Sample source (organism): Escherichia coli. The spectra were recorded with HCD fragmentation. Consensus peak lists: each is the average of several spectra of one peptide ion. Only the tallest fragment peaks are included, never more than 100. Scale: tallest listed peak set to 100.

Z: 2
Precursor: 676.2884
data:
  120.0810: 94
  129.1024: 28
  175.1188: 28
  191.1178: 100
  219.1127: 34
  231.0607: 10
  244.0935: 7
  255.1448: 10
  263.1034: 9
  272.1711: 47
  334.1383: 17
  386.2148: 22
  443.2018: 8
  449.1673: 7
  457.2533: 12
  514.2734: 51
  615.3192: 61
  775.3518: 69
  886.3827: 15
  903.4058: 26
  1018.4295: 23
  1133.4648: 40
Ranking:
1. AFDDQC(cam)TGANPR | 99%
PTMs: carbamidomethylation on C6
Elemental formula: C54H82N18O21S
Explained intensity: 96%
Bonds covered: 10 of 11
Protein match: Bifunctional aldehyde-alcohol dehydrogenase AdhE (adhE, P0A9Q7)
Location: 836-847
Ions assigned:
ion	m/z
immonium F	120.0810
y1	175.1188
a2	191.1178
b2	219.1127
int DD	231.0607
int DQ	244.0935
y2-17	255.1448
int FD	263.1034
y2	272.1711
b3	334.1383
y3	386.2148
y8-18^2+	443.2018
b4	449.1673
y4	457.2533
y5	514.2734
y6	615.3192
y7	775.3518
y8-17	886.3827
y8	903.4058
y9	1018.4295
y10	1133.4648